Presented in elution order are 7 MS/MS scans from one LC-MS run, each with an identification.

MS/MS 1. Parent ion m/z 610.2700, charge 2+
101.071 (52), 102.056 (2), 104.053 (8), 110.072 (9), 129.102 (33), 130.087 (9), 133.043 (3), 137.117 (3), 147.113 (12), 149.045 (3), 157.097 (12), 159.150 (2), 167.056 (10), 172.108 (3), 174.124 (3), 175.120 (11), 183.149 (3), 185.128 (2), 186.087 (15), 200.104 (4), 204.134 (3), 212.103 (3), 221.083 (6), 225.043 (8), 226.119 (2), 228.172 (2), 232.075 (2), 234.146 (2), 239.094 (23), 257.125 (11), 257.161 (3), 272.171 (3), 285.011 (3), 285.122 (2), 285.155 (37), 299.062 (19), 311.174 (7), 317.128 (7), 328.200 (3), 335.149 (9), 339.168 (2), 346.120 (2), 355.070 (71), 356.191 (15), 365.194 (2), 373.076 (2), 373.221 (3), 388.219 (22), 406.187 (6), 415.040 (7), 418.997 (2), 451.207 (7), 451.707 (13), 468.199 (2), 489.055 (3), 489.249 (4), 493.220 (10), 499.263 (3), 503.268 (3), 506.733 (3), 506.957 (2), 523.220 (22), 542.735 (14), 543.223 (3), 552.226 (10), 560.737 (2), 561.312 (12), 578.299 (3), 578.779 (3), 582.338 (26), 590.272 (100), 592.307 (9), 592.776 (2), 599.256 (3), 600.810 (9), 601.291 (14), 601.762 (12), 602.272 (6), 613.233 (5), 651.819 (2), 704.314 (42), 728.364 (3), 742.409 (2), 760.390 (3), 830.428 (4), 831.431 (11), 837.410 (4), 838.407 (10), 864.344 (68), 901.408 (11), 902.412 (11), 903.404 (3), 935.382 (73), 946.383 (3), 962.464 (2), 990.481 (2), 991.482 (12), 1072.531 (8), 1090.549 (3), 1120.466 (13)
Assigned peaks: 101.071 is immonium Q; 129.102 is a2; 133.043 is immonium C(cam); 157.097 is b2; 172.108 is internal QA-CO; 175.120 is y1; 186.087 is internal GQ; 200.104 is internal QA; 212.103 is internal NP; 232.075 is internal AC(cam); 257.125 is internal GQA; 257.161 is a3; 285.155 is b3; 328.200 is a4; 335.149 is y2; 339.168 is b4-NH3; 346.120 is internal AC(cam)N; 356.191 is b4; 406.187 is y3; 468.199 is y8++; 493.220 is y4; 523.220 is y9-H2O++; 552.226 is y10-NH3++; 560.737 is y10++; 590.272 is y5; 601.762 is p-NH3++; 613.233 is b6-NH3; 704.314 is y6; 864.344 is y7; 935.382 is y8; 1120.466 is y10
Sequences that fit:
#1 VGQAC(cam)NPSAC(cam)R - 99%

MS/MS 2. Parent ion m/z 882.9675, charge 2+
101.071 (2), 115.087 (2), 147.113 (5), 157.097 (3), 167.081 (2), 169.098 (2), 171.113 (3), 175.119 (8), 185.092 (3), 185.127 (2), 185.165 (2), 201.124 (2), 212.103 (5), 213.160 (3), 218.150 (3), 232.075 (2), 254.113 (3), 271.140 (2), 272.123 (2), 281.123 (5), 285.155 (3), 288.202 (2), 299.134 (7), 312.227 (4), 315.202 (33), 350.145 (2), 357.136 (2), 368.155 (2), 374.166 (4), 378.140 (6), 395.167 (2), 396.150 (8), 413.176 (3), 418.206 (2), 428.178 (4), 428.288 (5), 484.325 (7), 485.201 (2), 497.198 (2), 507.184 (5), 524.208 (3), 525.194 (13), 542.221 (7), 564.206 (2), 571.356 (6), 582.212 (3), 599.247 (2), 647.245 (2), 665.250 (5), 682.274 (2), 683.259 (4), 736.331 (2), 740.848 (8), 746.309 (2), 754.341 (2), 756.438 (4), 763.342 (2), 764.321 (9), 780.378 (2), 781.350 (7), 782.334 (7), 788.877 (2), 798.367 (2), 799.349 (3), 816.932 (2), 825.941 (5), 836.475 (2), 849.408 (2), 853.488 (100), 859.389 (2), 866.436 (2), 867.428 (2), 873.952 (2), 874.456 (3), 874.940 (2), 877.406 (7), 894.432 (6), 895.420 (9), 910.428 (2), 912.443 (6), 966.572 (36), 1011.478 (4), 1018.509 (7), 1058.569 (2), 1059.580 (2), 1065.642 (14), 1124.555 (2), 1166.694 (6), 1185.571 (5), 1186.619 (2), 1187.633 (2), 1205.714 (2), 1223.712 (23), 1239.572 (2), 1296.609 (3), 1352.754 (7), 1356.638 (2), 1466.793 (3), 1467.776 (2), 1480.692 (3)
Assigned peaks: 101.071 is immonium Q; 157.097 is internal PS-CO; 167.081 is internal PS-H2O; 175.119 is y1; 185.092 is internal PS; 185.165 is internal VL-CO; 201.124 is internal TV; 212.103 is b3; 213.160 is internal VL; 271.140 is a4; 281.123 is b4-H2O; 288.202 is y2; 299.134 is b4; 395.167 is b5-H2O; 396.150 is b5-NH3; 413.176 is b5; 428.178 is internal PSNE; 484.325 is y4; 485.201 is internal PSNEG; 524.208 is b6-H2O; 525.194 is b6-NH3; 542.221 is b6; 571.356 is y5; 582.212 is b7-NH3; 599.247 is b7; 682.274 is b8-H2O; 683.259 is b8-NH3; 756.438 is y7; 781.350 is b9-H2O; 782.334 is b9-NH3; 816.932 is y16-H2O++; 825.941 is y16++; 853.488 is y8; 873.952 is p-H2O++; 874.456 is p-NH3++; 894.432 is b10-H2O; 895.420 is b10-NH3; 912.443 is b10; 966.572 is y9; 1065.642 is y10; 1166.694 is y11; 1223.712 is y12; 1352.754 is y13; 1466.793 is y14
Sequences that fit:
#1 GGPSNEGTVLPGQSPVLR - 99%

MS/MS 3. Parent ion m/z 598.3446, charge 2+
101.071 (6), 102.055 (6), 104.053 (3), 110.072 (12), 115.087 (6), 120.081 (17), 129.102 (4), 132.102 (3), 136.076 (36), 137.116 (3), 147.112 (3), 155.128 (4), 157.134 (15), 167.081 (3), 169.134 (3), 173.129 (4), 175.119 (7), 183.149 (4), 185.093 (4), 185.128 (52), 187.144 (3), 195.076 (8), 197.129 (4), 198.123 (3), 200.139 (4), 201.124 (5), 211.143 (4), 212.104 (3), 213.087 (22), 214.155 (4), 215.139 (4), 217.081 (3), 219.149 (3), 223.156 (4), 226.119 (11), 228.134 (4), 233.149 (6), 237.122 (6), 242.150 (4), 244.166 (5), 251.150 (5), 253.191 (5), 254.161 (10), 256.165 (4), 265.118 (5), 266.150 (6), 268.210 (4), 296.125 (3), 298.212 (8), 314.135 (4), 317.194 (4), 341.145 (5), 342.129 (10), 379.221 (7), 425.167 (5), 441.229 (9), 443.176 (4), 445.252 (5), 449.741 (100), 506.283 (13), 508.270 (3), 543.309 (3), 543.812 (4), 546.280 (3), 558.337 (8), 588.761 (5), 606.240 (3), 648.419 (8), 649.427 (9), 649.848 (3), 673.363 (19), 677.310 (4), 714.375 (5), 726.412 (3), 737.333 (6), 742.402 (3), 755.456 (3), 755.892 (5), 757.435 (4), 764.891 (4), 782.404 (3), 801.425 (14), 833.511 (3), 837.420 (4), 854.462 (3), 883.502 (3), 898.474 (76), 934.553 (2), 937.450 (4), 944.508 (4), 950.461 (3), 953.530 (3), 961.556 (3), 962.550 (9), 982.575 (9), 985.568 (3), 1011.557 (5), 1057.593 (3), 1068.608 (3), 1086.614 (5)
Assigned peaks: 101.071 is immonium Q; 157.134 is a2; 175.119 is y1; 183.149 is internal LP-CO; 185.128 is b2; 198.123 is internal PQ-CO; 211.143 is internal LP; 214.155 is internal LQ-CO; 226.119 is internal PQ; 242.150 is internal LQ; 298.212 is b3; 317.194 is y3; 341.145 is internal PQD; 441.229 is y8-NH3++; 445.252 is y4; 449.741 is y8++; 506.283 is y9++; 558.337 is y5; 673.363 is y6; 801.425 is y7; 898.474 is y8; 1011.557 is y9
Sequences that fit:
#1 LALPQDLQAAR - 99%

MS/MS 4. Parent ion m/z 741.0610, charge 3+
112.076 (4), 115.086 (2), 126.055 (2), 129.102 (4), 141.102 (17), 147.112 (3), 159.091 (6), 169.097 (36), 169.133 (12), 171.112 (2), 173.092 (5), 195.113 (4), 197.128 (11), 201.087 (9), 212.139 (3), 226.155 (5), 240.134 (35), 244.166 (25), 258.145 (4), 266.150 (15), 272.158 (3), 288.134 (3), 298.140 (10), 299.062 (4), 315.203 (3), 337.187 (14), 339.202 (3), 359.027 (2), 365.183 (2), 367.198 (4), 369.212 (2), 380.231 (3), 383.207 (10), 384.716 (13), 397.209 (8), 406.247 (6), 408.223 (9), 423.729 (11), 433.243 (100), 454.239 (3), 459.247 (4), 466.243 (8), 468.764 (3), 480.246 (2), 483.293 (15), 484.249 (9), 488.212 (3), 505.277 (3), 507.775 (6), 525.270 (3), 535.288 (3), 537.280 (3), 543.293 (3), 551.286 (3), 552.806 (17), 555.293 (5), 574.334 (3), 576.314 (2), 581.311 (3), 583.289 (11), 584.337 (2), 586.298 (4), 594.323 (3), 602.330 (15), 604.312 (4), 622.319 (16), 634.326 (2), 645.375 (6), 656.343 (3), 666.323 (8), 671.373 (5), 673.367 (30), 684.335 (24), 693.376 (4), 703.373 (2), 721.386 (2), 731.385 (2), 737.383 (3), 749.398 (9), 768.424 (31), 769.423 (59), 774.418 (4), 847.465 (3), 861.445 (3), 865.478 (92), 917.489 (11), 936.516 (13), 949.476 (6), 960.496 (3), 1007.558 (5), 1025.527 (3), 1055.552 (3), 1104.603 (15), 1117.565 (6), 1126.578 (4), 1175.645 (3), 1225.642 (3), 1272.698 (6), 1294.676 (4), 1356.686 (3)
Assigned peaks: 129.102 is y1-H2O; 141.102 is internal PA-CO; 147.112 is y1; 159.091 is immonium W; 169.097 is internal PA; 169.133 is internal PV-CO; 173.092 is a2; 195.113 is internal PP; 197.128 is internal PV; 201.087 is b2; 226.155 is y2-H2O; 240.134 is internal APA; 244.166 is y2; 266.150 is internal PPA; 288.134 is internal WT; 298.140 is b3; 315.203 is y3; 337.187 is internal PAPA; 367.198 is internal TPPA; 369.212 is y4-NH3; 383.207 is internal PVW; 384.716 is y8++; 397.209 is b4; 408.223 is internal PAPAA; 433.243 is y9++; 468.764 is y10++; 480.246 is internal PPSTP; 483.293 is y5; 505.277 is internal PAPAPA; 525.270 is internal PSTPAA; 551.286 is internal PPSTPA; 552.806 is y12++; 555.293 is a5; 581.311 is internal PVWTP; 583.289 is b5; 584.337 is y6; 656.343 is a6; 666.323 is b6-H2O; 671.373 is y7; 684.335 is b6; 768.424 is y8; 769.423 is y17++; 847.465 is y9-H2O; 865.478 is y9; 936.516 is y10; 949.476 is b9; 1007.558 is y11; 1104.603 is y12; 1117.565 is b11; 1175.645 is y13; 1272.698 is y14; 1356.686 is b14
Sequences that fit:
#1 AEPVWTPPAPAPAAPPSTPAAPK - 99%

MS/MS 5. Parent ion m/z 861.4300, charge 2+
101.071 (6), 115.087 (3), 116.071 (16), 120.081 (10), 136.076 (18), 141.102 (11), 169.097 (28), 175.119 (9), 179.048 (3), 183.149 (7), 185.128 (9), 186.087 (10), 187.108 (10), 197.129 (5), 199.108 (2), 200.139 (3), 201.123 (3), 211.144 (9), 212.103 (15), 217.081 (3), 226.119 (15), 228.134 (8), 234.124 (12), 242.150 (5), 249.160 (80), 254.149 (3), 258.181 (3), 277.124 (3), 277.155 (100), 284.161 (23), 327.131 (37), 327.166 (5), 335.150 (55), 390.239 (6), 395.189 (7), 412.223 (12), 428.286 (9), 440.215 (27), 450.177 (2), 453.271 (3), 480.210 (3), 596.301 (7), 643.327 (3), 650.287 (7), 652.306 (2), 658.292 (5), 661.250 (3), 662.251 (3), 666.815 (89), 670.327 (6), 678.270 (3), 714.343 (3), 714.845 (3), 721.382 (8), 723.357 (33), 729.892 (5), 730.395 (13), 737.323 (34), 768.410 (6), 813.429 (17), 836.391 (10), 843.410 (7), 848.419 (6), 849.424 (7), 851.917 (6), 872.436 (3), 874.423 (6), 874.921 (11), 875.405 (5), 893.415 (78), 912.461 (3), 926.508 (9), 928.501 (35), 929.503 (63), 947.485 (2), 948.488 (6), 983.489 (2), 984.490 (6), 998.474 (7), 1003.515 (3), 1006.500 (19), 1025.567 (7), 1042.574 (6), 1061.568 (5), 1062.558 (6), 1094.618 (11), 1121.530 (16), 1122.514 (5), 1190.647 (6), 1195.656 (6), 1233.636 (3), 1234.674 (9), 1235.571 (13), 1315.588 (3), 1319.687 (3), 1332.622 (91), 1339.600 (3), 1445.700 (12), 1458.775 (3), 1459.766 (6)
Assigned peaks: 136.076 is immonium Y; 169.097 is internal VS-H2O; 175.119 is y1; 183.149 is internal LP-CO; 187.108 is internal VS; 201.123 is internal SL; 211.144 is internal LP; 212.103 is internal PN; 249.160 is a2; 277.155 is b2; 327.131 is internal PND; 335.150 is y2; 390.239 is b3; 440.215 is internal LPND; 450.177 is y3; 596.301 is internal PNDIGV; 650.287 is y5; 666.815 is y12++; 714.845 is y13-NH3++; 723.357 is y13++; 737.323 is y6; 836.391 is y7; 875.405 is y8-H2O; 893.415 is y8; 1006.500 is y9; 1121.530 is y10; 1235.571 is y11; 1315.588 is y12-NH3; 1332.622 is y12; 1445.700 is y13
Sequences that fit:
#1 YILPNDIGVSSLDC(cam)R - 99%

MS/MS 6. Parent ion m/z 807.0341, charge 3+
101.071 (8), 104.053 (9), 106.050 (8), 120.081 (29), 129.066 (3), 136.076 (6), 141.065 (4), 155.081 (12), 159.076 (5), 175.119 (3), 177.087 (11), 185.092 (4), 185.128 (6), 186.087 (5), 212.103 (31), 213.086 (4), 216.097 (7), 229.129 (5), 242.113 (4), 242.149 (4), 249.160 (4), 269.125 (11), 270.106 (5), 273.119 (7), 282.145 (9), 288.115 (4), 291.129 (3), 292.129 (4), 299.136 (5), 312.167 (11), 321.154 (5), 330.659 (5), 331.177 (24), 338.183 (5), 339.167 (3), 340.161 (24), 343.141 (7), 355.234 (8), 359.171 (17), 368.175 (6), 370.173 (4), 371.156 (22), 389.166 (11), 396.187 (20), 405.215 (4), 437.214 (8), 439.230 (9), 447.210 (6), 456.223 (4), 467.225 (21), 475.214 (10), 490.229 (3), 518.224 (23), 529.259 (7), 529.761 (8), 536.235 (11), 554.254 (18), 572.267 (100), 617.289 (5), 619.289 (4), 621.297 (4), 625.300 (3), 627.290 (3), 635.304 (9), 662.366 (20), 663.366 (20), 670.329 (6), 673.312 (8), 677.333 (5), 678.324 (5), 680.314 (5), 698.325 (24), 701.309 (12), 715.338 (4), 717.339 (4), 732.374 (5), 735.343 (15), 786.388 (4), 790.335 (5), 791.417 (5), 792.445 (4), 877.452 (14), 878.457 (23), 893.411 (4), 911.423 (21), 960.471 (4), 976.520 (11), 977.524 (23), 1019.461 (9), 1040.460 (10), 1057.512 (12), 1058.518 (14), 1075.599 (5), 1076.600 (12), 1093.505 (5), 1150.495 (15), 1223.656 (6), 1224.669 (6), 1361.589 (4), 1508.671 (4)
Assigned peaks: 101.071 is immonium Q; 104.053 is immonium M; 106.050 is y1; 120.081 is immonium F; 136.076 is immonium Y; 159.076 is y2-H2O; 177.087 is y2; 186.087 is internal AGG; 212.103 is internal PGG; 216.097 is y3-H2O; 242.113 is internal PSG; 249.160 is a2; 269.125 is internal PGGG; 273.119 is y4-H2O; 282.145 is internal PPS; 291.129 is y4; 299.136 is internal PSGG; 339.167 is internal PPSG; 340.161 is internal PGGGA; 343.141 is internal GGMP; 359.171 is internal PGGF; 370.173 is internal PSGGA; 396.187 is internal PPSGG; 405.215 is b3; 437.214 is internal PGGGAP; 456.223 is internal PGGFP; 467.225 is internal PPSGGA; 475.214 is y6; 554.254 is y7-H2O; 572.267 is y7; 625.300 is y8-H2O; 677.333 is b7; 893.411 is y12-H2O; 911.423 is y12; 1019.461 is b11; 1150.495 is b12; 1361.589 is b15; 1508.671 is b16
Sequences that fit:
#1 LYQSAGGMPGGMPGGFPGGGAPPSGGAS - 90%

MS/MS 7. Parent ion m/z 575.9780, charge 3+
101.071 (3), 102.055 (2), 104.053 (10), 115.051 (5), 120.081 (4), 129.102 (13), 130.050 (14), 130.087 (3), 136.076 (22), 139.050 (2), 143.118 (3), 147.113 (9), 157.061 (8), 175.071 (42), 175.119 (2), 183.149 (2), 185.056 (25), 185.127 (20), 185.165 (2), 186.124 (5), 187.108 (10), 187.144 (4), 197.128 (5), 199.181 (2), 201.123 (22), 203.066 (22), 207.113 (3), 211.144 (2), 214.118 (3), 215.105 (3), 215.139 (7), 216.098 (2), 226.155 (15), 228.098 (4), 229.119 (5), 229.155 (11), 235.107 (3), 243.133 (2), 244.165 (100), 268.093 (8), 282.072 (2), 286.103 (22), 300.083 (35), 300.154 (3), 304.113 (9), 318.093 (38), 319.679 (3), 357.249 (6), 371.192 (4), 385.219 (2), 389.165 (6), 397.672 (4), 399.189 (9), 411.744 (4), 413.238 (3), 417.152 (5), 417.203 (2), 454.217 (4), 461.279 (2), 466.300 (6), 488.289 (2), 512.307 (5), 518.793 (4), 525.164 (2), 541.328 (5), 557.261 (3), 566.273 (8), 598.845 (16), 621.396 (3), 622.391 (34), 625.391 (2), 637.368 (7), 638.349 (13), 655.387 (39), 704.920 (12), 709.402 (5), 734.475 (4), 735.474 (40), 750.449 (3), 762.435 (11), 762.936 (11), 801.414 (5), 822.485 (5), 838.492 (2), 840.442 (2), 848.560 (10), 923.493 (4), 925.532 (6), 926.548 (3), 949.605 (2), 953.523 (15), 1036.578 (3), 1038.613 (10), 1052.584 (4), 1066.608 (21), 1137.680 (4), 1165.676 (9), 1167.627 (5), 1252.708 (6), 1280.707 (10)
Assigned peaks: 104.053 is immonium M; 129.102 is y1-H2O; 130.087 is y1-NH3; 147.113 is y1; 175.071 is a2; 185.056 is b2-H2O; 203.066 is b2; 226.155 is y2-H2O; 244.165 is y2; 300.083 is b3-H2O; 318.093 is b3; 357.249 is y3; 385.219 is internal LDR; 488.289 is y4; 541.328 is y9++; 598.845 is y10++; 655.387 is y11++; 704.920 is y12++; 762.435 is y13++; 762.936 is y13++ isotope
Sequences that fit:
#1 DSDVLDRPLNIMIPK - 99%

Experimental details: Taxonomy: Homo sapiens. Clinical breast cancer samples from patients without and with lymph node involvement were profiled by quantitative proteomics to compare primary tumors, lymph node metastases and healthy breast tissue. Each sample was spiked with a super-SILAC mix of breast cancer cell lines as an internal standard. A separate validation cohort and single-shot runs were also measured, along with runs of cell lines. Fragmented using HCD.